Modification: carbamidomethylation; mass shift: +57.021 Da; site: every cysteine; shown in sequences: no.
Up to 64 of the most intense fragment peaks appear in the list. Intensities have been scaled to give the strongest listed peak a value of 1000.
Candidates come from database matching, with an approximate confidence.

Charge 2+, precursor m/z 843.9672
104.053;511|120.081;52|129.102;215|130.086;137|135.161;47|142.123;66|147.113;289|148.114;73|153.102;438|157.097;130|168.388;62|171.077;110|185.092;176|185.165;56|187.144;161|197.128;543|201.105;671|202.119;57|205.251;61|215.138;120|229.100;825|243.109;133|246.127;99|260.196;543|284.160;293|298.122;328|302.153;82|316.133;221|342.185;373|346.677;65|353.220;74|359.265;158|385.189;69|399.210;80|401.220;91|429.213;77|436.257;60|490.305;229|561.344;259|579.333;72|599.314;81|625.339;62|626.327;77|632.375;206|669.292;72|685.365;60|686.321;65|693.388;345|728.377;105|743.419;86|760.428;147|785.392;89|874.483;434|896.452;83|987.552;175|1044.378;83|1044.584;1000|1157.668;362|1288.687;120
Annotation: y1 (147.113), y2 (260.196), y3 (359.265), y4 (490.305), y5 (561.344), y6 (632.375), y7 (760.428), y8 (874.483), y9 (987.552), y10 (1044.584), y11 (1157.668), y11 2+ (579.333), y12 (1288.687), y13 2+ (693.388), b2 (215.138), y1-H2O (129.102), y1-NH3 (130.086), y7-NH3 (743.419), y14-NH3 2+ (728.377), b2-H2O (197.128), b3-H2O (284.160), b6-H2O (625.339), a2 (187.144), internal-SP-CO (157.097), internal-SP (185.092), internal-PM-CO (201.105), internal-PM (229.100), internal-NQ (243.109), internal-SPM-H2O (298.122), internal-MLG (302.153), internal-SPM (316.133), internal-PML (342.185), internal-SPML (429.213), internal-PMLGLN (626.327), immonium M (104.053)
Suggested sequence: ITSPMLGLNQAAMVLK (0.99)
Observed mass: 1685.920 Da

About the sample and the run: For digestion, trypsin was used. These are HCD spectra acquired on Q Exactive.